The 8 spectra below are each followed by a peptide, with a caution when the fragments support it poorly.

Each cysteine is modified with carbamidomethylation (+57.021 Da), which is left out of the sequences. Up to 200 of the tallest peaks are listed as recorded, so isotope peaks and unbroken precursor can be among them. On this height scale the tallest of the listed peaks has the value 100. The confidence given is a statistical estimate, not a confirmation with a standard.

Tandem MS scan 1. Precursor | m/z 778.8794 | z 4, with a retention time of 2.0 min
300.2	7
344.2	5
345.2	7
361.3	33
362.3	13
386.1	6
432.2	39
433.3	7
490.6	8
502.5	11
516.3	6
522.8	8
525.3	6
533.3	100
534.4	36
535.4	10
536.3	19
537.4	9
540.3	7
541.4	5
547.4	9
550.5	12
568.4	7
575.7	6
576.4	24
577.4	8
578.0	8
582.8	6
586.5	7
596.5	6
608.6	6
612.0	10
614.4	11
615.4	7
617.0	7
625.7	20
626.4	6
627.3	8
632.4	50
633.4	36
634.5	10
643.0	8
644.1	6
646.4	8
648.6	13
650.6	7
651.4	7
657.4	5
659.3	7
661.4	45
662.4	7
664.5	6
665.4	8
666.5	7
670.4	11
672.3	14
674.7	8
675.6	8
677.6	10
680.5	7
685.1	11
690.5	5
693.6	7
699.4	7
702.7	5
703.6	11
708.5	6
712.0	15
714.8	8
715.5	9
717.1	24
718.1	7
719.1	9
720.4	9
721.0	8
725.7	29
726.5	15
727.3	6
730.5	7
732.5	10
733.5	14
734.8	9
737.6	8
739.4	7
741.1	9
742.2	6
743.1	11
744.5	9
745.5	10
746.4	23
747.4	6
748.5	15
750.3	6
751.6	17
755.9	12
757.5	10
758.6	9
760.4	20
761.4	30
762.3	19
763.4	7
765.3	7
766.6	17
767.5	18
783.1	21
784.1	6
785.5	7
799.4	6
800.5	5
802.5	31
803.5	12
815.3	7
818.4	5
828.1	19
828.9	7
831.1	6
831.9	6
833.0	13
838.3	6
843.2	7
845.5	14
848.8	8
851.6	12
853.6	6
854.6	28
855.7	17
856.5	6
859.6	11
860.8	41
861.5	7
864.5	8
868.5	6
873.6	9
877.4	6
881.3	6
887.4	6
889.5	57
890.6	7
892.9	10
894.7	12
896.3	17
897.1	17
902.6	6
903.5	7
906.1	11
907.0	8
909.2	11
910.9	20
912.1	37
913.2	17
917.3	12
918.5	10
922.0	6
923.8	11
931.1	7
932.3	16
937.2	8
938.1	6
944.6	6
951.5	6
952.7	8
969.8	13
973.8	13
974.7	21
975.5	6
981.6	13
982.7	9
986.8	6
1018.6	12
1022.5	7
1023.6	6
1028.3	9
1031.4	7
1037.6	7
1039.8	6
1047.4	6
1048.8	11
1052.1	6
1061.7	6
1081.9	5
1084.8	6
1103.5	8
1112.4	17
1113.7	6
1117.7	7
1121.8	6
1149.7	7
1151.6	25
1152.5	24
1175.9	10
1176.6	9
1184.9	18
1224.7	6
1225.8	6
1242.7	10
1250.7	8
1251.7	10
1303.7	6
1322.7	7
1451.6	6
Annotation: 361.3 is y3 +GER; 432.2 is y4 +A; 533.3 is y5 +T; 632.4 is y6 +V; 745.5 is y7 +L; 802.5 is y8 +G; 889.5 is y9 +S; 932.3 is y17^2+; 981.6 is y18^2+ +V; 951.5 is b8; 1022.5 is b9 +A; 1151.6 is b10 +E; 576.4 is b10^2+; 1250.7 is b11 +V; 661.4 is b12^2+ +A; 910.9 is b16^2+; 1048.8 is b18^2+ +QF; 433.3 is y4 iso1; 534.4 is y5 iso1; 803.5 is y8 iso1; 890.6 is y9 iso1; 1023.6 is b9 iso1
Ranked matches:
1. (ac)-HEIISEAEAEVAEIQEQFQSGLVTAGER	0.75

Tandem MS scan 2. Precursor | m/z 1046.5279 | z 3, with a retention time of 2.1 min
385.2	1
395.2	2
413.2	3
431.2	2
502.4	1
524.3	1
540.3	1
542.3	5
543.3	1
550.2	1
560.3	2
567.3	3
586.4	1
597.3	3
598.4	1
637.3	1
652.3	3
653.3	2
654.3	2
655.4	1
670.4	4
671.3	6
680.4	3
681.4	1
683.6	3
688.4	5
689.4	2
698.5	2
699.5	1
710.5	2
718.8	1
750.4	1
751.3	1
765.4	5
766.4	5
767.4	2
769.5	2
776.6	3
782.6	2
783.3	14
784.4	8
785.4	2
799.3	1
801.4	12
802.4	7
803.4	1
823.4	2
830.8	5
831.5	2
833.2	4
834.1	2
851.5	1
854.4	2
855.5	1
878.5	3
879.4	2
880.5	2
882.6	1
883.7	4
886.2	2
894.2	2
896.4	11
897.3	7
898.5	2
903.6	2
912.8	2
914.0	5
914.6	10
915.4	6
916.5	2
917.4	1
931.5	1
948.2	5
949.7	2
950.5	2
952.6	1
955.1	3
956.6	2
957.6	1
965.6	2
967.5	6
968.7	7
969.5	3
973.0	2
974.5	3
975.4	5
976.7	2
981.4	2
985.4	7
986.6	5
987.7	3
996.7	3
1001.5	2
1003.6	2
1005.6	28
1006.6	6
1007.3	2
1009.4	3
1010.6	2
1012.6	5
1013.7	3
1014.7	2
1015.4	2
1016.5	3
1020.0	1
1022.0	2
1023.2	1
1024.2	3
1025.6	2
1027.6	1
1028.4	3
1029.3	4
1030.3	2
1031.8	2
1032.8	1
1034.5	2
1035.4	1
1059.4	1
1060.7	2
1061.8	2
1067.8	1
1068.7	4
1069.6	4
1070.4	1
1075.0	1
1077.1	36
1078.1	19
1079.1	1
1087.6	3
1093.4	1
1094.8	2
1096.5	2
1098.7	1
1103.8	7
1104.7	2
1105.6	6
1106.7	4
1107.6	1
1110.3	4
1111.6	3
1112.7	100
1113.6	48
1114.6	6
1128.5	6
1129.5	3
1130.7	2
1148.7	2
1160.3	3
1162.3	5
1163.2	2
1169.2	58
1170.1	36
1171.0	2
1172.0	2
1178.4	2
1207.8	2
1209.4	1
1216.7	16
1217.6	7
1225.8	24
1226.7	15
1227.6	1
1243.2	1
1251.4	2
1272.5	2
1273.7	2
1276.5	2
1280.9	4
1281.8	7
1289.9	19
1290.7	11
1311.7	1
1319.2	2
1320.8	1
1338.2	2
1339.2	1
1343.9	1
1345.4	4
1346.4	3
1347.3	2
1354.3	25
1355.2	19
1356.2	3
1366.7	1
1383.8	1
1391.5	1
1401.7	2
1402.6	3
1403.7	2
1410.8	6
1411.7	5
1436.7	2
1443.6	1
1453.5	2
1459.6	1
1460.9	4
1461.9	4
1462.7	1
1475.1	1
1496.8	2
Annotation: 597.3 is y5; 710.5 is y6 +L; 1005.6 is y18^2+; 1077.1 is y19^2+ +E(me); 1112.7 is y20^2+ +A; 1169.2 is y21^2+ +I; 1225.8 is y22^2+ +L; 1289.9 is y23^2+ +Q; 1354.3 is y24^2+ +E; 688.4 is b6; 801.4 is b7 +L; 914.6 is b8 +I; 1128.5 is b10 +AE(me); 1216.7 is y22-H2O^2+; 783.3 is b7-H2O; 896.4 is b8-H2O; 598.4 is y5 iso1; 689.4 is b6 iso1; 802.4 is b7 iso1; 897.3 is b8-H2O iso1; 915.4 is b8 iso1; 1129.5 is b10 iso1
Ranked matches:
1. SETIEQLIAE(me)DETLDANELGEILHAIEK	0.70
2. SETIEQLIAEDE(me)TLDANELGEILHAIEK	0.15
Localization is not certain.

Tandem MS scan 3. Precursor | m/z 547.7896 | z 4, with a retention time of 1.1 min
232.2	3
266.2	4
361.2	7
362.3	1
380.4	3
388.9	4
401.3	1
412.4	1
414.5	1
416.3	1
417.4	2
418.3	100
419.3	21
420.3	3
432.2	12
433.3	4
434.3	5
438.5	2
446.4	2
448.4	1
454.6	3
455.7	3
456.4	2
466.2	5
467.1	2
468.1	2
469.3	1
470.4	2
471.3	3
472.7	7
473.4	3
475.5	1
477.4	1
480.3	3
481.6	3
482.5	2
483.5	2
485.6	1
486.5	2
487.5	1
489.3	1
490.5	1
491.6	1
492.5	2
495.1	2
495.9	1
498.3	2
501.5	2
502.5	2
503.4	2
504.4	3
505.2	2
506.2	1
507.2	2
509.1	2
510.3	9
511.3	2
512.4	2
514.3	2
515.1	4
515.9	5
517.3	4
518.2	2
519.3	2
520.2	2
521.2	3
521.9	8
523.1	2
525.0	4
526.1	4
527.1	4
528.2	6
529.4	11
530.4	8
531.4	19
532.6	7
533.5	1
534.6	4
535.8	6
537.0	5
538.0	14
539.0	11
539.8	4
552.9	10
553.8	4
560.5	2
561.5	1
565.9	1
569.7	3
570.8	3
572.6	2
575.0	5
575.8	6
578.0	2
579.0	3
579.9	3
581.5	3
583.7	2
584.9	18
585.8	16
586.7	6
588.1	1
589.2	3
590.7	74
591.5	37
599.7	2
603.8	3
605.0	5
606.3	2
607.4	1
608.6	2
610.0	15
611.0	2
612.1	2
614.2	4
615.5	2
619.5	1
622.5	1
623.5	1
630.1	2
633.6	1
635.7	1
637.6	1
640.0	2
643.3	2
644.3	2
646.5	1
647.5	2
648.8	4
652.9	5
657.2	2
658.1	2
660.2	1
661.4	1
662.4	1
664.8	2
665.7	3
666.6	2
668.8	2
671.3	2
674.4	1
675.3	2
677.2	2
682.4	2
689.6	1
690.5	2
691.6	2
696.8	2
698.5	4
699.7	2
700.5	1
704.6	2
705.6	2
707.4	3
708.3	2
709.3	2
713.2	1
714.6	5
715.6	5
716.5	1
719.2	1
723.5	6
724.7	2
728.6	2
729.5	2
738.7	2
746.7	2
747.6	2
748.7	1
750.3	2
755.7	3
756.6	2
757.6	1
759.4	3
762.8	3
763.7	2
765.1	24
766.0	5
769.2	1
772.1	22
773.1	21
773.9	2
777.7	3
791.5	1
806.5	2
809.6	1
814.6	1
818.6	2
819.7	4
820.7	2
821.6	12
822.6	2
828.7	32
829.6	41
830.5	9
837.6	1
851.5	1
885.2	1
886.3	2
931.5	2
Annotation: 361.2 is y3 +EGR; 418.3 is y4 +G; 531.4 is y5 +L; 644.3 is y6 +L; 529.4 is b9^2+; 829.6 is b15^2+; 591.5 is b16^3+ +L; 362.3 is y3 iso1; 419.3 is y4 iso1; 532.6 is y5 iso1
Ranked matches:
1. LFIHHQPAP(ox)VSSVDLLGEGR	0.45
2. LFIHHQP(ox)APVSSVDLLGEGR	0.10
3. LFIHH(ox)QPAPVSSVDLLGEGR	0.05
Localization is not certain.

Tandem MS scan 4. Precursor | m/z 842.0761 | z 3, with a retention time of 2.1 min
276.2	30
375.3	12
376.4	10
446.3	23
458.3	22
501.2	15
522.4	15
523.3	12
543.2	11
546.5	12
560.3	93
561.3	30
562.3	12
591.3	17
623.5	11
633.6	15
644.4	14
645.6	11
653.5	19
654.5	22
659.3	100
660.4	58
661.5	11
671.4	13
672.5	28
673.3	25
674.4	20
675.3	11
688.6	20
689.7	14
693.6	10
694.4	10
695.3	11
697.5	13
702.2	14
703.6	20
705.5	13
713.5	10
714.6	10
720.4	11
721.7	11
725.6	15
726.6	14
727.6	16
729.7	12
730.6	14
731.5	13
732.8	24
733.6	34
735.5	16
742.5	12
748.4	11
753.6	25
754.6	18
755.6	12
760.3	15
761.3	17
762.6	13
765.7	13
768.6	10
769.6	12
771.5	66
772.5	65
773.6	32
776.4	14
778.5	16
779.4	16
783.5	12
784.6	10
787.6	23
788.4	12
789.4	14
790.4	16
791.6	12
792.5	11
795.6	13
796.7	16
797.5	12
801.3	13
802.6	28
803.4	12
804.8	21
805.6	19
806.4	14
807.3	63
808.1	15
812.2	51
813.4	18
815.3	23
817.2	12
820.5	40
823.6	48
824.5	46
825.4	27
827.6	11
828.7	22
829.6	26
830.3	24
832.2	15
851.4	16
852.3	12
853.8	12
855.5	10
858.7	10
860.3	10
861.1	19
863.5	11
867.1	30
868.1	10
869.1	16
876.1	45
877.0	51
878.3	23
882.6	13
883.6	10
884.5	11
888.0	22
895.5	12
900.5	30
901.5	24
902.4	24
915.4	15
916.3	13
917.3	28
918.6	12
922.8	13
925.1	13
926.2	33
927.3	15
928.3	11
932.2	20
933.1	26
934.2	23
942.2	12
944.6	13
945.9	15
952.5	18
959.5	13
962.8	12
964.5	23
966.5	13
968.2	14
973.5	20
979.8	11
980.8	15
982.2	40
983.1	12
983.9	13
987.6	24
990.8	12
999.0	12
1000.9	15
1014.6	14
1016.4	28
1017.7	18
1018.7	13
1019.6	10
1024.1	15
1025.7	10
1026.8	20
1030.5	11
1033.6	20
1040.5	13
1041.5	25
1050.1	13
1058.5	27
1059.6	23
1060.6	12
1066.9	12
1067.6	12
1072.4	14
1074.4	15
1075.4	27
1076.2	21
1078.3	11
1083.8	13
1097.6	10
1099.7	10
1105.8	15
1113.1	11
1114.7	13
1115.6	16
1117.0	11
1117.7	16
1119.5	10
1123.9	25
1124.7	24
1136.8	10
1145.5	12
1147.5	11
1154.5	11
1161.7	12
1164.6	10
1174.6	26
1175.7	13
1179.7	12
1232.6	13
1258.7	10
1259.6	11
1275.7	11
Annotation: 276.2 is y2 +TR; 375.3 is y3 +V; 446.3 is y4 +A; 560.3 is y5 +N; 659.3 is y6 +V; 772.5 is y7 +I; 705.5 is y12^2+; 769.6 is y14^2+ +AG; 458.3 is b5; 672.5 is b7 +TL; 771.5 is b8 +V; 900.5 is b9 +E; 987.6 is b10 +S; 1058.5 is b11 +A; 1115.6 is b12 +G; 877.0 is b17^2+; 561.3 is y5 iso1; 773.6 is y7 iso1
Ranked matches:
1. VDVGSTLVESAGETM(diox)DEIVNAVTR	0.90
Mods: dioxidation on M15 | Explained intensity: 18% | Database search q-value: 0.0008 | Order not shown by the fragments: V1-S5, T6-L7, E13-E17, T23-R24

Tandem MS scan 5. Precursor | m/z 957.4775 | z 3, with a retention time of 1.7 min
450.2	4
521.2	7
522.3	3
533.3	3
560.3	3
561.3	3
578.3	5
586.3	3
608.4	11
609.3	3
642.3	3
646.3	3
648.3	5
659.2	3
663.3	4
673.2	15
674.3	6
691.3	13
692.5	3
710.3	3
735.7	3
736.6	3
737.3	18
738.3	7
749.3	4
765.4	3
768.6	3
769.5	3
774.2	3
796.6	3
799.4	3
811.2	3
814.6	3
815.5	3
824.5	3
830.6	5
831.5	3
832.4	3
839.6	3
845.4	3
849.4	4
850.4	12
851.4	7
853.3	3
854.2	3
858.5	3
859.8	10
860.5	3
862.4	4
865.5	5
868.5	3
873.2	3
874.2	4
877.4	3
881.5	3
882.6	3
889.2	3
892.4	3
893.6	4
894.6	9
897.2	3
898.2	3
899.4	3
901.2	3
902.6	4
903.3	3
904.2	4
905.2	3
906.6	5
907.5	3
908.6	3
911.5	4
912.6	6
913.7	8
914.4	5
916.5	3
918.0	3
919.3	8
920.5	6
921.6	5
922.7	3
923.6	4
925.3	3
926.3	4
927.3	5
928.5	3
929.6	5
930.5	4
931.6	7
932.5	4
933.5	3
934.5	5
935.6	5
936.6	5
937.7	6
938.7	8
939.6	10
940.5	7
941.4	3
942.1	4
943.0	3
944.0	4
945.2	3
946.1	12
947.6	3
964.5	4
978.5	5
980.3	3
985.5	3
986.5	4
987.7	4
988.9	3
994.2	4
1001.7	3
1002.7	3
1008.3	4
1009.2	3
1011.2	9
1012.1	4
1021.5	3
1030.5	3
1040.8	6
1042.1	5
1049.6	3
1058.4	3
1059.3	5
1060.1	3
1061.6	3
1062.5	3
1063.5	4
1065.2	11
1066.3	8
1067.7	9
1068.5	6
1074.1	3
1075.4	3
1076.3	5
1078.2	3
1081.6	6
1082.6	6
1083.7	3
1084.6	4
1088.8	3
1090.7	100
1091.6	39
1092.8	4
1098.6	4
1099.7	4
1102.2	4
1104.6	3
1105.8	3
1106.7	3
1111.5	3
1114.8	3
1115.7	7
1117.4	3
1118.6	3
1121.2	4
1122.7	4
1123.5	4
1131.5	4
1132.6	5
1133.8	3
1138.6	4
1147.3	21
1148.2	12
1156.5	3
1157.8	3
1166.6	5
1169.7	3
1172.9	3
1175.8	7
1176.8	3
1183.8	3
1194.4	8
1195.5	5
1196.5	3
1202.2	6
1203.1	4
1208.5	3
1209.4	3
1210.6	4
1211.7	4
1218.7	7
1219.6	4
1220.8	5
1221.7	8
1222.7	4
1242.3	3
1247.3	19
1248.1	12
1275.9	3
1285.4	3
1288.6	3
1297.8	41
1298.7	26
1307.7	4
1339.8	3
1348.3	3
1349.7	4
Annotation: 450.2 is y3 +FQR; 521.2 is y4 +A; 608.4 is y5 +S; 737.3 is y6 +E; 850.4 is y7 +I; 978.5 is y8 +Q; 1194.4 is y10 +ES; 1090.7 is y18^2+; 1147.3 is y19^2+ +I; 1247.3 is y21^2+ +GE(me); 1297.8 is y22^2+ +T; 578.3 is b5; 691.3 is b6 +I; 1011.2 is b17^2+; 1067.7 is b18^2+ +I; 673.2 is b6-H2O; 894.6 is b15-H2O^2+; 522.3 is y4 iso1; 609.3 is y5 iso1; 674.3 is b6-H2O iso1; 692.5 is b6 iso1; 738.3 is y6 iso1; 851.4 is y7 iso1; 1195.5 is y10 iso1
Ranked matches:
1. LYTGE(me)IPLFSHYQIESQIESAFQR	0.85
Mods: methylation on E5 | Explained intensity: 31% | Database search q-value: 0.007 | Order not shown by the fragments: L1-Y2, G4-E5, P7-I14, E15-S16, F22-R24

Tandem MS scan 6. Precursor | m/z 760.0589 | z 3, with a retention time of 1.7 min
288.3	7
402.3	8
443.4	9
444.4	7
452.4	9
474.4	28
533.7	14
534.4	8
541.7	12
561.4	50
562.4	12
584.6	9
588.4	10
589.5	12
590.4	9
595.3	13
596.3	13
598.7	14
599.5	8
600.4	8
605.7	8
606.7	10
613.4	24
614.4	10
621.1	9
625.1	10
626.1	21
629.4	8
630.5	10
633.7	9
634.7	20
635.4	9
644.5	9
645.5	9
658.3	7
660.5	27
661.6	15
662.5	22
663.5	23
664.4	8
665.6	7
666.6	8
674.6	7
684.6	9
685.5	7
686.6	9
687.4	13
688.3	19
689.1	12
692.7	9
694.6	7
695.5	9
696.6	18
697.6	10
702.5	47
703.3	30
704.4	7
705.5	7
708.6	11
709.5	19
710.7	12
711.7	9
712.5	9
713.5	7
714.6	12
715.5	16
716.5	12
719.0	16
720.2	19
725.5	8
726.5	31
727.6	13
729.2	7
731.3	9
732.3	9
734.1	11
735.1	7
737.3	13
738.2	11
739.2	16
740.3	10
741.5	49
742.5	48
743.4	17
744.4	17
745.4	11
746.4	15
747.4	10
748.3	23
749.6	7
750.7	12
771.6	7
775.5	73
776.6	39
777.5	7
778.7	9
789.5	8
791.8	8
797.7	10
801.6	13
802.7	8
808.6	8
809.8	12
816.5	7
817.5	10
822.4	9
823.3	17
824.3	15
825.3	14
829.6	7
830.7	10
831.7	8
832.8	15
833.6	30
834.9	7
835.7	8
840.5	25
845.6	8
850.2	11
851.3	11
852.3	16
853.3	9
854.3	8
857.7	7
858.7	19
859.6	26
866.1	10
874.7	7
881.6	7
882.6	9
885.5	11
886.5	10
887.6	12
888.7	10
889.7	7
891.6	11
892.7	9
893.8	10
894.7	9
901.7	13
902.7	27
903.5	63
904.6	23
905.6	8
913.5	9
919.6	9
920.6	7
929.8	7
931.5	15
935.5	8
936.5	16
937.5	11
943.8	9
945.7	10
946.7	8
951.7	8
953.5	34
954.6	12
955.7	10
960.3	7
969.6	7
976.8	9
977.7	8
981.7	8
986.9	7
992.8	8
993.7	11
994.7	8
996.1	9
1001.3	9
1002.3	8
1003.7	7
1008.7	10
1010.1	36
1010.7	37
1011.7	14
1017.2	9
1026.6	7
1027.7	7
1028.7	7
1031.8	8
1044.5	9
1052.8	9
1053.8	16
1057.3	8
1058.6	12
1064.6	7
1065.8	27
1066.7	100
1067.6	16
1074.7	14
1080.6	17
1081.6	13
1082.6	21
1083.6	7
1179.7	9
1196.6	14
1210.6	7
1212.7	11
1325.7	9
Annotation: 474.4 is y4; 561.4 is y5 +S; 660.5 is y6 +V; 775.5 is y7 +D; 903.5 is y8 +Q; 1325.7 is y11 +GW(ox)Y; 663.5 is y11^2+; 720.2 is y12^2+ +L; 833.6 is y14^2+ +LN; 613.4 is b6; 726.5 is b7 +L; 840.5 is b8 +N; 953.5 is b9 +L; 1010.7 is b10 +G; 1212.7 is b11 +W(ox); 859.6 is b15^2+; 1010.1 is b18^2+ +SDV; 885.5 is y8-H2O; 709.5 is b7-NH3; 1066.7 is y9 or b19^2+; 562.4 is y5 iso1; 614.4 is b6 iso1; 710.7 is b7-NH3 iso1; 727.6 is b7 iso1; 776.6 is y7 iso1; 904.6 is y8 iso1; 954.6 is b9 iso1; 1011.7 is b10 iso1
Ranked matches:
1. LTGNNLLNLGW(ox)YQDVSDVLK	0.70

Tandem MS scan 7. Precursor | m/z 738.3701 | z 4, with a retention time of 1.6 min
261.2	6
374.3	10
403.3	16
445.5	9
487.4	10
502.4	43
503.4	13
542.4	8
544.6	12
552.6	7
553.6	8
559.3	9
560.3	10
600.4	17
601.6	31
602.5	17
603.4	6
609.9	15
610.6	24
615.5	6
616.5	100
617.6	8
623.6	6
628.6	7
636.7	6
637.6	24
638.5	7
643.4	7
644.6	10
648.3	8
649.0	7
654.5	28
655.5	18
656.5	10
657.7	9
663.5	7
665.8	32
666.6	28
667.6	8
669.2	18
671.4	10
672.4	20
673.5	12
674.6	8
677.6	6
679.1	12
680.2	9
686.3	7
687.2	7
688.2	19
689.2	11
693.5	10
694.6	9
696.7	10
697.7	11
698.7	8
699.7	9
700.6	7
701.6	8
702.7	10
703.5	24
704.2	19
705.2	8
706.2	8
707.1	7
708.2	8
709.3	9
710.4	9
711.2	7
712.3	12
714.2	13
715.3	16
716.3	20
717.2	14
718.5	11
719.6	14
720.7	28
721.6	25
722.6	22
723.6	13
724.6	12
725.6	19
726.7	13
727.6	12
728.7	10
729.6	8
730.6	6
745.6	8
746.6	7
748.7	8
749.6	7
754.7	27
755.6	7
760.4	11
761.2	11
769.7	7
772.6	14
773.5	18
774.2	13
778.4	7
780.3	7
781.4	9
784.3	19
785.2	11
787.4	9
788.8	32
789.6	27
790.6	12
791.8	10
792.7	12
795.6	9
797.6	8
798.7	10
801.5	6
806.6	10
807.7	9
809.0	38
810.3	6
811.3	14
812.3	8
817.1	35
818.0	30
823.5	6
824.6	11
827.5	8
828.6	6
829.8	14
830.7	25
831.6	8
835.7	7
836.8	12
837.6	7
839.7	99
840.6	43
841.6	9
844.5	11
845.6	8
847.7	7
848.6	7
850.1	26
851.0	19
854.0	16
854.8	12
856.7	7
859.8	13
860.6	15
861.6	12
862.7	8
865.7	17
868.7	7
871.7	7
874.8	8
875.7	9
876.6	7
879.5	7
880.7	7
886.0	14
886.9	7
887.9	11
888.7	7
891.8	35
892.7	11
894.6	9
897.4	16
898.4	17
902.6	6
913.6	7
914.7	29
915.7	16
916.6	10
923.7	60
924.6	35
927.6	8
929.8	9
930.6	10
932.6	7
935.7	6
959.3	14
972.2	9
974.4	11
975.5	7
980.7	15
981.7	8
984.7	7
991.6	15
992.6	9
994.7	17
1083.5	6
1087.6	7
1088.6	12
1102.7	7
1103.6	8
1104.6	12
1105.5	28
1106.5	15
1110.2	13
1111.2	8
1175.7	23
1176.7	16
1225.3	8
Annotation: 403.3 is y3 +LDR; 502.4 is y4 +V; 601.6 is y5 +V; 1103.6 is y9; 788.8 is y13^2+; 839.7 is y14^2+ +T; 923.7 is y16^2+ +PA; 980.7 is y17^2+ +N; 261.2 is b2 +FL; 374.3 is b3 +L; 445.5 is b4 +A; 787.4 is b7 +N(deam)LN; 844.5 is b8 +G; 991.6 is b9 +F; 1105.5 is b10 +N; 1175.7 is b21^2+; 1225.3 is b22^2+ +V; 1087.6 is b10-H2O; 560.3 is b5 or y14^3+; 503.4 is y4 iso1; 992.6 is b9 iso1; 1106.5 is b10 iso1
Ranked matches:
1. FLLAN(deam)LNGFNPATDMVKPEEM(ox)VVLDR	0.30
2. FLLANLN(deam)GFNPATDMVKP(ox)EEMVVLDR	0.20
3. FLLANLN(deam)GFNPATDMVKPEEM(ox)VVLDR	0.20
4. FLLANLN(deam)GFNPATDM(ox)VKPEEMVVLDR	0.05
Localization is not certain.

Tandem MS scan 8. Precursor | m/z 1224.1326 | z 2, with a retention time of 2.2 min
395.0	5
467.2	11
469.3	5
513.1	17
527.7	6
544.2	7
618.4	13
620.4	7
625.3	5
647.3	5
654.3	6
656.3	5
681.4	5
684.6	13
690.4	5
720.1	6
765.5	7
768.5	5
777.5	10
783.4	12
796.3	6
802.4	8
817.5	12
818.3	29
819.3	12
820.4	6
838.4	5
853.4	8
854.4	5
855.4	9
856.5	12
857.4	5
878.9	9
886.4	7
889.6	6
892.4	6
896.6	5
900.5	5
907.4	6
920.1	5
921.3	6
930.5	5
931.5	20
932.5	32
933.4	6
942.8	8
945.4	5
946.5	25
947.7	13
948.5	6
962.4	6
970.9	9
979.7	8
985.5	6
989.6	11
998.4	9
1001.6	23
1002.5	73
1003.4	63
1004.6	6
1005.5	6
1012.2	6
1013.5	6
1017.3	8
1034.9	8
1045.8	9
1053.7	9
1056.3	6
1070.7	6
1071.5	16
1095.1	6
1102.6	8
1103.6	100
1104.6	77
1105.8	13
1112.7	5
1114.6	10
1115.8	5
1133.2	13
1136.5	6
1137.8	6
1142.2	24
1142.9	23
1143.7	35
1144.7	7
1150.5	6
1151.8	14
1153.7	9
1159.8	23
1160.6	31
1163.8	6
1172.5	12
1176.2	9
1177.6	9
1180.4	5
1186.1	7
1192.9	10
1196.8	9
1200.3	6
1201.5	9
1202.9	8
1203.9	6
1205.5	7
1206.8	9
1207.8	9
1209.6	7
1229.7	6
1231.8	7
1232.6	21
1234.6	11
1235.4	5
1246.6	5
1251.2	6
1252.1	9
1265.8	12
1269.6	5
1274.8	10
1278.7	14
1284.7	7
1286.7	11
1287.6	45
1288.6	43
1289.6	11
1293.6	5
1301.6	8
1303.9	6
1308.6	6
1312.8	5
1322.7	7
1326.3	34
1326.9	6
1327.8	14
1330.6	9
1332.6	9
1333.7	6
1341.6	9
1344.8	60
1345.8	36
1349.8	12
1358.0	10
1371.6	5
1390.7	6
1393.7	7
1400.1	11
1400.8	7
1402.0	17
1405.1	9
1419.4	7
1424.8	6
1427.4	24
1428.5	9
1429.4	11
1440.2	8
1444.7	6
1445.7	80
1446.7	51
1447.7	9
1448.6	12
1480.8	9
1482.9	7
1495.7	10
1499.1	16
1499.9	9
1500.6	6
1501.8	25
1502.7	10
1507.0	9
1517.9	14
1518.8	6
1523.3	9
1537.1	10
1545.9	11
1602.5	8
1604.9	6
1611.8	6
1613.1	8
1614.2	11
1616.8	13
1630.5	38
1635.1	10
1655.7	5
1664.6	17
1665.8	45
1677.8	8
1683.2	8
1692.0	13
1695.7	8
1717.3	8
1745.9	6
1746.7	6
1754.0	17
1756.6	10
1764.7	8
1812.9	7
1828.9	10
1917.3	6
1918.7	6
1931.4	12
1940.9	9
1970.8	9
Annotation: 618.4 is y5; 818.3 is y7 +Q(deam)A; 931.5 is y8 +I; 1002.5 is y9 +A; 1103.6 is y10 +T; 1287.6 is y12 +AL; 1400.8 is y13 +I; 1501.8 is y14 +T; 783.4 is b8; 946.5 is b9 +Y; 1160.6 is b11 +TI; 1231.8 is b12 +A; 1344.8 is b13 +L; 1445.7 is b14 +T; 985.5 is y9-NH3; 1269.6 is y12-H2O; 1745.9 is y16-H2O; 765.5 is b8-H2O; 1812.9 is b18-NH3; 656.3 is a7; 819.3 is y7 iso1; 947.7 is b9 iso1; 1104.6 is y10 iso1; 1288.6 is y12 iso1; 1345.8 is b13 iso1; 1446.7 is b14 iso1; 1502.7 is y14 iso1; 1746.7 is y16-H2O iso1
Ranked matches:
1. GALVDDIVYTIALTAIQ(deam)ASQQQQ	0.35
2. GALVDDIVYTIALTAIQASQQQQ(deam)	0.20
3. GALVDDIVYTIALTAIQASQ(deam)QQQ	0.10
4. GALVDDIVYTIALTAIQASQQ(deam)QQ	0.10
Localization is not certain.

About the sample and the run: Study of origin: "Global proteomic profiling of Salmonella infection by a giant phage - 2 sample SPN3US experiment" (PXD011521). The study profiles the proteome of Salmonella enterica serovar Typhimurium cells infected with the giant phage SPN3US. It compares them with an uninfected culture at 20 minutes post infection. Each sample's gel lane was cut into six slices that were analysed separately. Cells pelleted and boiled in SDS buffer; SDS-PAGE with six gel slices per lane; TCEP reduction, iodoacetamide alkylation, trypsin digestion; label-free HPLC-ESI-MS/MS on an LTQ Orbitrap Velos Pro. Digested with trypsin. Mass spectrometer: LTQ Orbitrap Velos. Fragment masses are of low resolution, good to about 0.5 m/z.